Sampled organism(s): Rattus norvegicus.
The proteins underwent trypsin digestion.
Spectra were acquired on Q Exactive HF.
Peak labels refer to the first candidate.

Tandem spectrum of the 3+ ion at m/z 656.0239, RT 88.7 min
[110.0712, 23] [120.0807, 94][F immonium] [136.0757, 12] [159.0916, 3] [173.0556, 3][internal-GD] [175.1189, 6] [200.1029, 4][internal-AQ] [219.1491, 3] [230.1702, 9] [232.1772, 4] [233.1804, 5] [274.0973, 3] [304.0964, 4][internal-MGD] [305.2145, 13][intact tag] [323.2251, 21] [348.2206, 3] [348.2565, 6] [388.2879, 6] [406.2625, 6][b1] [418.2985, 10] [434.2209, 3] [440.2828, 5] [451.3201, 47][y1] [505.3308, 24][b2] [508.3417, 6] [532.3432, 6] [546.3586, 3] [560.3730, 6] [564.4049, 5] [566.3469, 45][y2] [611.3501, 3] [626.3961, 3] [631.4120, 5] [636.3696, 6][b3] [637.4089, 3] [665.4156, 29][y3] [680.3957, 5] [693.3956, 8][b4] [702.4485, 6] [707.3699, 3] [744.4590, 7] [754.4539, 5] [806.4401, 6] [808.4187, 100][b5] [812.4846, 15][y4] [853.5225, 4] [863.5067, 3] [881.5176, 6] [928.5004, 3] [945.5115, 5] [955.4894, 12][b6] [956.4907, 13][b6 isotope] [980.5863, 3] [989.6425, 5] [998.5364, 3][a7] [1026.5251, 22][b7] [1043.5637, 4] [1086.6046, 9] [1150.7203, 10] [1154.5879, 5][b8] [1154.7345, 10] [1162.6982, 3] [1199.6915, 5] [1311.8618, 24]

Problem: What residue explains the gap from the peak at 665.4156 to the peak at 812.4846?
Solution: Delta = 147.0690; match: phenylalanine (F) (residue mass 147.0684).

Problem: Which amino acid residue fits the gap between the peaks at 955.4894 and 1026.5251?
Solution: For a gap of 71.0357, the match is alanine (A), with residue mass 71.0371.

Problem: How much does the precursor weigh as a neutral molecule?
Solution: 1965.050 Da = 3 × (m/z − 1.00728).

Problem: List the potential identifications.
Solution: {"[+304.2071]-TVMGDFAQFVDK[+304.2071]": "firm, 99%"}

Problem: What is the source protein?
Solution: Albumin (Alb, P02770), residues 570 to 581.